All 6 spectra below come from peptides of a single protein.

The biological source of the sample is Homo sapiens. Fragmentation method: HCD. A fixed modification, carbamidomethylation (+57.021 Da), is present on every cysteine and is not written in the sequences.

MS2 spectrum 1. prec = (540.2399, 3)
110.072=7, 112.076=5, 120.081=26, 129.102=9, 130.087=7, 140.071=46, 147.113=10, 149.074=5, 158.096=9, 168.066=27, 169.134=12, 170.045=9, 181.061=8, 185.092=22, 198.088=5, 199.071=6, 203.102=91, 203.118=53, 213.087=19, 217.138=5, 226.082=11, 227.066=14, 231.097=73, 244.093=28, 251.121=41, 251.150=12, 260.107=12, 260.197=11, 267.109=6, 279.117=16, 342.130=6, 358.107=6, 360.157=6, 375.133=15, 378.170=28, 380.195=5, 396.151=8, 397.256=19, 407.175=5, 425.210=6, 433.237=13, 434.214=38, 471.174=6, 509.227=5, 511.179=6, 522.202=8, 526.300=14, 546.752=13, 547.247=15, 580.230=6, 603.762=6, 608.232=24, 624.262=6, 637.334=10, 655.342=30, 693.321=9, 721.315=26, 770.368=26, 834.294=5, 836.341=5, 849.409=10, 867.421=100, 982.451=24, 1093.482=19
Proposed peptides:
1. TEFMQDPDEEHLK (0.99)
Peak labels:
147.11,y1
260.20,y2
397.26,y3
526.30,y4
655.34,y5
770.37,y6
867.42,y7
434.21,y7(2+)
982.45,y8
231.10,b2
378.17,b3
129.10,y1-H2O
130.09,y1-NH3
637.33,y5-H2O
849.41,y7-H2O
425.21,y7-H2O(2+)
1093.48,y9-NH3
546.75,y9-H2O(2+)
547.25,y9-NH3(2+)
213.09,b2-H2O
360.16,b3-H2O
203.10,a2
244.09,int QD
251.12,int FM-CO
251.15,int HL
260.11,int MQ
267.11,int EH
279.12,int FM
342.13,int PDE
375.13,int MQD
380.20,int EHL
396.15,int EEH
407.18,int FMQ
471.17,int PDEE
511.18,int DEEH
522.20,int FMQD
608.23,int PDEEH
721.32,int PDEEHL
110.07,imm. H
120.08,imm. F

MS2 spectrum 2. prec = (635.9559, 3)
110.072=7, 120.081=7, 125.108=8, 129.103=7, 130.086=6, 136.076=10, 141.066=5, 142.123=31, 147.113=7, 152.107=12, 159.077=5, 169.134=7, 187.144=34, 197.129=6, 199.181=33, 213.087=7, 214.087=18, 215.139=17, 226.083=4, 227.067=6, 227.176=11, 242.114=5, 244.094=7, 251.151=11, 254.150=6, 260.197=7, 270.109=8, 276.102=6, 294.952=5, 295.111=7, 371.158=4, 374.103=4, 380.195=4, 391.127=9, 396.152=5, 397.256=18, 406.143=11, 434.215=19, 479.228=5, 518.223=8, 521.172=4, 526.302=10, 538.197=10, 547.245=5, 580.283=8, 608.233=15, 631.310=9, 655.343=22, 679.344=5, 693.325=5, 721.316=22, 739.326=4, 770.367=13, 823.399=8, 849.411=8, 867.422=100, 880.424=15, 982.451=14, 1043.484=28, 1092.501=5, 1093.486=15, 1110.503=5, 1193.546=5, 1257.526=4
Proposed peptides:
1. LTGTEFM[Oxidation]QDPDEEHLK (0.99)
Peak labels:
147.11,y1
260.20,y2
397.26,y3
526.30,y4
655.34,y5
770.37,y6
867.42,y7
434.22,y7(2+)
982.45,y8
1110.50,y9
215.14,b2
129.10,y1-H2O
130.09,y1-NH3
849.41,y7-H2O
1092.50,y9-H2O
1093.49,y9-NH3
547.25,y9-NH3(2+)
1193.55,y10-CH4SO
197.13,b2-H2O
254.15,b3-H2O
631.31,b6-H2O
187.14,a2
141.07,int TG-H2O
159.08,int TG
213.09,int DP
244.09,int QD
251.15,int HL
276.10,int M[Oxidation]Q
295.11,int FM[Oxidation]
380.20,int EHL
391.13,int M[Oxidation]QD
396.15,int EEH
538.20,int FM[Oxidation]QD
608.23,int PDEEH
721.32,int PDEEHL
110.07,imm. H
120.08,imm. F

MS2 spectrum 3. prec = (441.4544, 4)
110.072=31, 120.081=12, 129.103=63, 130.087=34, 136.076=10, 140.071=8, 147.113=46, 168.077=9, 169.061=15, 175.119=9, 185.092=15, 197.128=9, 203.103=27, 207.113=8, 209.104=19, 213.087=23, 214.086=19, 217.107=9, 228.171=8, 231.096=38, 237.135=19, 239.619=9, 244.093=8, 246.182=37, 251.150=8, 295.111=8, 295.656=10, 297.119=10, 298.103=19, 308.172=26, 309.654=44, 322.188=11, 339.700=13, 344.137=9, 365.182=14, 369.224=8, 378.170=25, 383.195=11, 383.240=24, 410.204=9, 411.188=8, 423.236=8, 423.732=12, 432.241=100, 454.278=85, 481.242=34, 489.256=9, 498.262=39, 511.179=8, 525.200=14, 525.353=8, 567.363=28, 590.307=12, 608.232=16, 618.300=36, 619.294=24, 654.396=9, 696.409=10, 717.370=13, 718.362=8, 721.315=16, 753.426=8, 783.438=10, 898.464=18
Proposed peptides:
1. TEFM[Oxidation]QDPDEEHLKK (0.99)
Peak labels:
147.11,y1
525.35,y4
654.40,y5
783.44,y6
898.46,y7
498.26,y8(2+)
231.10,b2
378.17,b3
525.20,b4
129.10,y1-H2O
130.09,y1-NH3
489.26,y8-H2O(2+)
213.09,b2-H2O
203.10,a2
511.18,int DEEH
608.23,int PDEEH
721.32,int PDEEHL
110.07,imm. H
120.08,imm. F

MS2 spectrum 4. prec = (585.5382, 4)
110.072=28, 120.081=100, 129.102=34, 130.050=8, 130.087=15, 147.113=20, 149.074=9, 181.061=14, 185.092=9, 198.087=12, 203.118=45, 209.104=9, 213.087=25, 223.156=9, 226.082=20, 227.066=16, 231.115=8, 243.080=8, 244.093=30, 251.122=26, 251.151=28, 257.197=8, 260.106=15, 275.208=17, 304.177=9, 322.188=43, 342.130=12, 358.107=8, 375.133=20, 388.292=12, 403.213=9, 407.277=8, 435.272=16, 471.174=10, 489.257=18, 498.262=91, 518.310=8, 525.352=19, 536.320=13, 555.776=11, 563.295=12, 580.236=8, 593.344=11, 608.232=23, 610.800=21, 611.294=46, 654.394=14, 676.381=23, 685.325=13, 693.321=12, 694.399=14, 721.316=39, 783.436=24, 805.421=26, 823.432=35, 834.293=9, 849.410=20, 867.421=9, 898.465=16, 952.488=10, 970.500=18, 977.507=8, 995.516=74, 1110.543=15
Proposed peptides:
1. LAHLTGTEFMQDPDEEHLKK (0.99)
Peak labels:
147.11,y1
275.21,y2
388.29,y3
525.35,y4
654.39,y5
783.44,y6
898.47,y7
995.52,y8
498.26,y8(2+)
1110.54,y9
555.78,y9(2+)
685.33,y11(2+)
322.19,b3
435.27,b4
536.32,b5
593.34,b6
823.43,b8
970.50,b9
129.10,y1-H2O
130.09,y1-NH3
257.20,y2-H2O
977.51,y8-H2O
489.26,y8-H2O(2+)
610.80,y10-H2O(2+)
611.29,y10-NH3(2+)
304.18,b3-H2O
518.31,b5-H2O
676.38,b7-H2O
805.42,b8-H2O
403.21,b8-H2O(2+)
952.49,b9-H2O
407.28,a4
185.09,int DP-CO
209.10,int AH
213.09,int DP
223.16,int HL-CO
244.09,int QD
251.15,int HL
260.11,int MQ
342.13,int PDE
375.13,int MQD
471.17,int PDEE
608.23,int PDEEH
721.32,int PDEEHL
110.07,imm. H
120.08,imm. F

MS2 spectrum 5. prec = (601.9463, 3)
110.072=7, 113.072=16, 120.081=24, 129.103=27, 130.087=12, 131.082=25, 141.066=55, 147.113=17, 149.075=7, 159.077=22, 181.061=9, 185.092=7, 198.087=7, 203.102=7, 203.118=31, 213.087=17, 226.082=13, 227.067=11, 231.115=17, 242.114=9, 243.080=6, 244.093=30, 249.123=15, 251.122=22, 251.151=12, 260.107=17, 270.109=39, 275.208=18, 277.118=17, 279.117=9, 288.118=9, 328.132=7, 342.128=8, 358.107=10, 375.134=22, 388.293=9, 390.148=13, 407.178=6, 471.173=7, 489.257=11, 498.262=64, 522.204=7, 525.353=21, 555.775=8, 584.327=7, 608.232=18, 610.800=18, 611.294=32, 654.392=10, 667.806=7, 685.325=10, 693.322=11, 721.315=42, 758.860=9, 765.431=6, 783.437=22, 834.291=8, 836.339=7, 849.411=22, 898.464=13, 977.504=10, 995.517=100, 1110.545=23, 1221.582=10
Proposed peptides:
1. GTEFMQDPDEEHLKK (0.99)
Peak labels:
147.11,y1
275.21,y2
388.29,y3
525.35,y4
654.39,y5
783.44,y6
898.46,y7
995.52,y8
498.26,y8(2+)
1110.55,y9
555.78,y9(2+)
685.33,y11(2+)
758.86,y12(2+)
159.08,b2
288.12,b3
129.10,y1-H2O
130.09,y1-NH3
765.43,y6-H2O
977.50,y8-H2O
489.26,y8-H2O(2+)
1221.58,y10-NH3
610.80,y10-H2O(2+)
611.29,y10-NH3(2+)
141.07,b2-H2O
270.11,b3-H2O
131.08,a2
185.09,int DP-CO
213.09,int DP
244.09,int QD
249.12,int EF-CO
251.12,int FM-CO
251.15,int HL
260.11,int MQ
277.12,int EF
279.12,int FM
342.13,int PDE
375.13,int MQD
407.18,int FMQ
471.17,int PDEE
522.20,int FMQD
608.23,int PDEEH
721.32,int PDEEHL
110.07,imm. H
120.08,imm. F

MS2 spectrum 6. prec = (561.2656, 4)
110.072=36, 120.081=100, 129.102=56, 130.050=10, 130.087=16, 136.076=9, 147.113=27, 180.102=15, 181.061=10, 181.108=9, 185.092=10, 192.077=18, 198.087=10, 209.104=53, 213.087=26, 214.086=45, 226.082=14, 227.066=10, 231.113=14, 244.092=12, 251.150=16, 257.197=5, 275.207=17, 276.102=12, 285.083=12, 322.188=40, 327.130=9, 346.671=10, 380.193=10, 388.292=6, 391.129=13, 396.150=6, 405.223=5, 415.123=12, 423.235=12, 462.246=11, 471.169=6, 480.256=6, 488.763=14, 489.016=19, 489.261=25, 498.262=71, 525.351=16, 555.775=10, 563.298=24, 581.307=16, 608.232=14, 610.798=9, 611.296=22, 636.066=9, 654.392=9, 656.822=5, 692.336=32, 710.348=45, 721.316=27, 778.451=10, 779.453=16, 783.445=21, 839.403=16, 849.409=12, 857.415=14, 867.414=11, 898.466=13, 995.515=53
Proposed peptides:
1. AHLTGTEFM[Oxidation]QDPDEEHLKK (0.99)
Peak labels:
147.11,y1
275.21,y2
388.29,y3
525.35,y4
654.39,y5
898.47,y7
995.52,y8
498.26,y8(2+)
555.78,y9(2+)
209.10,b2
322.19,b3
423.24,b4
480.26,b5
581.31,b6
710.35,b7
857.42,b8
129.10,y1-H2O
130.09,y1-NH3
257.20,y2-H2O
489.26,y8-H2O(2+)
610.80,y10-H2O(2+)
611.30,y10-NH3(2+)
405.22,b4-H2O
462.25,b5-H2O
563.30,b6-H2O
692.34,b7-H2O
346.67,b7-H2O(2+)
839.40,b8-H2O
181.11,a2
185.09,int DP-CO
213.09,int DP
244.09,int QD
251.15,int HL
276.10,int M[Oxidation]Q
380.19,int EHL
391.13,int M[Oxidation]QD
396.15,int EEH
471.17,int PDEE
608.23,int PDEEH
721.32,int PDEEHL
110.07,imm. H
120.08,imm. F

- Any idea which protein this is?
  PDZ and LIM domain protein 7 (PDLIM7, Q9NR12).

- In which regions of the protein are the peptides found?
  LAHLTGTEFMQDPDEEHLKK (170-189), AHLTGTEFMQDPDEEHLKK (171-189), LTGTEFMQDPDEEHLK (173-188), GTEFMQDPDEEHLKK (175-189), TEFMQDPDEEHLK (176-188), TEFMQDPDEEHLKK (176-189).

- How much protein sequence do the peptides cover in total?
  4% (20 of 457 residues).